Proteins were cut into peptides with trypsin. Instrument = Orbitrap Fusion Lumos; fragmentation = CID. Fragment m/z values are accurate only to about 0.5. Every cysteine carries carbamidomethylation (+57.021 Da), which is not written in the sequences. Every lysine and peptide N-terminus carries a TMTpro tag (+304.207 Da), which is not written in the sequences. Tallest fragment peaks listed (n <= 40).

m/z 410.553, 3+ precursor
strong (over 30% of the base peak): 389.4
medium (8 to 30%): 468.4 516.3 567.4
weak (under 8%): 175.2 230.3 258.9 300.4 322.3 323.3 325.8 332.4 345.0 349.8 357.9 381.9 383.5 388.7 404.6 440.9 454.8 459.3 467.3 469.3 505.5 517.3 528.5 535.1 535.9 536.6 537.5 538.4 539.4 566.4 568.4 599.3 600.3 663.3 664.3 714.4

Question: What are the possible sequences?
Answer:
1. YVM(ox)GHFR [confident]

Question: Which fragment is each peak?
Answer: 230.3: y3++ | 258.9: y4++ | 322.3: y2 | 332.4: y5++ | 381.9: y6++ | 454.8: b5++ | 459.3: y3 | 468.4: b1 | 469.3: b1 isotope | 516.3: y4 | 517.3: y4 isotope | 567.4: b2 | 568.4: b2 isotope | 663.3: y5 | 664.3: y5 isotope

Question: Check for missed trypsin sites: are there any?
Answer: No.

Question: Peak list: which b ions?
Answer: b1, b2 and b5.